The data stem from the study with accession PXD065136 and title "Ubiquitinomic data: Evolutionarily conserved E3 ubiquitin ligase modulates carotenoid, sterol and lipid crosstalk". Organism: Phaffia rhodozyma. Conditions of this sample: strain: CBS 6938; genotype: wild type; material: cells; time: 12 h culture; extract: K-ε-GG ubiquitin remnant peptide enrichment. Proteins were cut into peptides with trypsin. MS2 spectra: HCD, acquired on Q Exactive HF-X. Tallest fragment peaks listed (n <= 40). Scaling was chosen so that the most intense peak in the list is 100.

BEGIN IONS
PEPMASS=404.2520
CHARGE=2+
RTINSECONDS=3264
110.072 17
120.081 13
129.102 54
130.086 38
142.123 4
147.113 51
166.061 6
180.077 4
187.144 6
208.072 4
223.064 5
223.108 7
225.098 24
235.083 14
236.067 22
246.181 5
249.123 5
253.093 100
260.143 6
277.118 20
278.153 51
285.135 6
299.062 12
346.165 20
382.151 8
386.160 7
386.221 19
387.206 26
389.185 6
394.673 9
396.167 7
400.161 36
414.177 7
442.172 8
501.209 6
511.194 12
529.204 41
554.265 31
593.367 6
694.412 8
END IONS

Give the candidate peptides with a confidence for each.
LTSFIVK
P(correct): 99%

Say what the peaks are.
120.081,Imm-F
129.102,y1-H2O
130.086,y1-NH3
147.113,y1
187.144,a2
246.181,y2
593.367,y5
694.412,y6

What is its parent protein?
Translation initiation factor 5 (EIF-5) (A0A0F7SYM7), residues 137 to 143.

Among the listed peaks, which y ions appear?
y1, y2, y5 and y6.